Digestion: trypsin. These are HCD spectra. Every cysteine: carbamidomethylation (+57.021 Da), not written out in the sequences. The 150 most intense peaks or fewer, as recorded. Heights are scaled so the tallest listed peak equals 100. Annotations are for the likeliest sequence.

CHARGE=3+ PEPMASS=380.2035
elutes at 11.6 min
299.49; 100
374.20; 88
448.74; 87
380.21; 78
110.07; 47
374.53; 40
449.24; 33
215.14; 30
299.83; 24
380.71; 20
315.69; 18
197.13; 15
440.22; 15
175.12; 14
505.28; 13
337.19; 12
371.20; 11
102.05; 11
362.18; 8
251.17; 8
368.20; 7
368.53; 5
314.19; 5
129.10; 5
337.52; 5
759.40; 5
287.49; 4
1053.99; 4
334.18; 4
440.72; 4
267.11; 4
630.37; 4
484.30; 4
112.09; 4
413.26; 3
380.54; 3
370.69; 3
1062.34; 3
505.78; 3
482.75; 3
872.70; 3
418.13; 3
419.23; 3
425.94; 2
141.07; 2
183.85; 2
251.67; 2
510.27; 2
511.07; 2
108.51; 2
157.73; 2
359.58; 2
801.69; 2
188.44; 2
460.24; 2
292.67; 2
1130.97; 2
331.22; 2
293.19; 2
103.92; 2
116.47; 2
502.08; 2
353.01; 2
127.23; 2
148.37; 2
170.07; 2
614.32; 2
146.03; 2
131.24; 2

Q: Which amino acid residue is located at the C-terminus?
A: That is arginine (R).

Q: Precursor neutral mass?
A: The m/z less the proton mass (1.00728), all multiplied by 3, is 1137.589 Da.

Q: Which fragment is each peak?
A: 175.12 (y1), 331.22 (y2), 251.17 (y4 2+), 630.37 (y5), 315.69 (y5 2+), 759.40 (y6), 448.74 (y7 2+), 299.49 (y7 3+), 505.28 (y8 2+), 337.19 (y8 3+), 482.75 (b8 2+), 314.19 (y2-NH3), 413.26 (y3-NH3), 484.30 (y4-NH3), 371.20 (y6-H2O 2+), 440.22 (y7-NH3 2+), 362.18 (b3-H2O), 102.05 (a1), 215.14 (a2), 374.20 (precursor-H2O 3+), 267.11 (int HE), 110.07 (imm H), 112.09 (imm R-NH3), 251.67 (y4 2+ 13C), 299.83 (y7 3+ 13C), 337.52 (y8 3+ 13C), 374.53 (precursor-H2O 3+ 13C), 440.72 (y7-NH3 2+ 13C), 449.24 (y7 2+ 13C)

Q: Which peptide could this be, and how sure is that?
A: ELHEEAVRR - 0.99